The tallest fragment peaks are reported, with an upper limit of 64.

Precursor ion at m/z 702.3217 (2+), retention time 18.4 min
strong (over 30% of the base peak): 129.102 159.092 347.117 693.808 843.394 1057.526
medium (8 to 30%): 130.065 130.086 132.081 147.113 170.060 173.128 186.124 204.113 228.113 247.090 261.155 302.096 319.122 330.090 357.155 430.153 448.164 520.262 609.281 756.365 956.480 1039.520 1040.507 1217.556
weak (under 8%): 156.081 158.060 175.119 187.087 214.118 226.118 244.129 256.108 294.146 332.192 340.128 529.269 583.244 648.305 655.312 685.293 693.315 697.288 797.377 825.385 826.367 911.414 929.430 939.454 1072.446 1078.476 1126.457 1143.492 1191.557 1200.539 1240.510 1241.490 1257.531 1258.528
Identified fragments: y1 147.113, y2 261.155, y3 332.192, y5 655.312, y6 756.365, y7 843.394, y8 956.480, y9 1057.526, y9^2 529.269, y10 1217.556, y10^2 609.281, b2 347.117, b3 448.164, b8 1072.446, b9 1143.492, b10 1257.531, y1-18 129.102, y1-17 130.086, y2-17 244.129, y7-18 825.385, y7-17 826.367, y8-17 939.454, y9-18 1039.520, y9-17 1040.507, y9-18^2 520.262, y10-17 1200.539, b3-18 430.153, b10-17 1240.510, a2 319.122, precursor-18^2 693.315, precursor-17^2 693.808, imm(W) 159.092, b10 isotope 1258.528
Candidates:
  WC[Carbamidomethyl]TISTH[Carbamidomethyl]EANK: 0.65
  WC[Carbamidomethyl]TISTHE[Carbamidomethyl]ANK: 0.05
  none of these: 0.30
Too few site-determining ions to place the modification firmly.

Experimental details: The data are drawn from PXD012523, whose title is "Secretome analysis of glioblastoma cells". The analysed material came from Homo sapiens. Sample details: strain: LN308 glioblastoma cell line; material: conditioned medium (secretome); medium: serum-free DMEM; extract: ethanol-precipitated proteins, tryptic digest. Protein cleavage by trypsin. Acquired on Q Exactive with HCD.